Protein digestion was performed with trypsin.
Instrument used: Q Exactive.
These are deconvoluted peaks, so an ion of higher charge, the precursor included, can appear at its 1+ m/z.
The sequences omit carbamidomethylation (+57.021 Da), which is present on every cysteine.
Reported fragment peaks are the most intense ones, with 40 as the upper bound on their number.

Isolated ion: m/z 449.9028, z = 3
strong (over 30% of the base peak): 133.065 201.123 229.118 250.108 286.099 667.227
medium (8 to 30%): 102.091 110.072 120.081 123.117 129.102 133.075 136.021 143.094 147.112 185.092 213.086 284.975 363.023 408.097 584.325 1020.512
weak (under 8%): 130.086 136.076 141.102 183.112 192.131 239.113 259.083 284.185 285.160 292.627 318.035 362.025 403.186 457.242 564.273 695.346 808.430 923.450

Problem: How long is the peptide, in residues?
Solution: It contains 11 residues.

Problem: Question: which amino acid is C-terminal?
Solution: K = lysine.

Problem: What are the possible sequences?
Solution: DLVPDLTHFYK, probability 99%

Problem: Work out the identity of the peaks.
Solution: imm(H) (110.072), imm(F) (120.081), y1-H2O (129.102), y1-NH3 (130.086), imm(Y) (136.076), y1 (147.112), a2 (201.123), b2 (229.118), y3 (457.242), int PDLTH (564.273), y5 (695.346), y6 (808.430), y7 (923.450), y8 (1020.512)

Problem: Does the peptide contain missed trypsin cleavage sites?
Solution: None present.

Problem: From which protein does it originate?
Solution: Succinate dehydrogenase [ubiquinone] iron-sulfur subunit, mitochondrial (DASC09_049150, A0AAV5QSM2, Saccharomycopsis crataegensis), residues 126 to 136.

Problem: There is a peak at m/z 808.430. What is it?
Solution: m/z 808.430 is identified as y6, representing the last 6 residues (LTHFYK), charge 1+.

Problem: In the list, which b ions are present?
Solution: b2.